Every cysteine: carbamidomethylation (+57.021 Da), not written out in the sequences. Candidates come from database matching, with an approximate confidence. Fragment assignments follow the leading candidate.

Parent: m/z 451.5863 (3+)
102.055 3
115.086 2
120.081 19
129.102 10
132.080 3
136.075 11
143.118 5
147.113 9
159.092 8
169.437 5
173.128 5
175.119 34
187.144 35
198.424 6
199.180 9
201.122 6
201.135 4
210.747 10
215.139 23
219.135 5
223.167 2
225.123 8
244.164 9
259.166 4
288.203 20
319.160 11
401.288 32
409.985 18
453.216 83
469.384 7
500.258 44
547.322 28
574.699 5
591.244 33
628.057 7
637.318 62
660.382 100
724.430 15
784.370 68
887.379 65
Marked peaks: immonium F = 120.081 | y1 = 175.119 | a2 = 187.144 | b2 = 215.139 | y7^2 = 319.160 | y6 = 500.258 | y7 = 637.318 | y8 = 784.370
Best match: TLLQLFHGGGGPR, probability 0.90
Chemical formula: C61H97N19O16; Error: +0.7 ppm; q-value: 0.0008; Protein match: TOG domain-containing protein (CHLRE_04g217935v5, A0A2K3DTH4); Order not fixed by the main ion series: T1-L2, L3-L5, G8-P12

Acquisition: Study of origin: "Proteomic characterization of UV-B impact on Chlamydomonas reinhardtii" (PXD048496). The sample originates from Chlamydomonas reinhardtii. Sample conditions: material: cells, membrane-enriched pellet; treatment: UV-B; time: 16 h; medium: High Salt Medium. Proteins were cut into peptides with trypsin. Instrument: Q Exactive HF.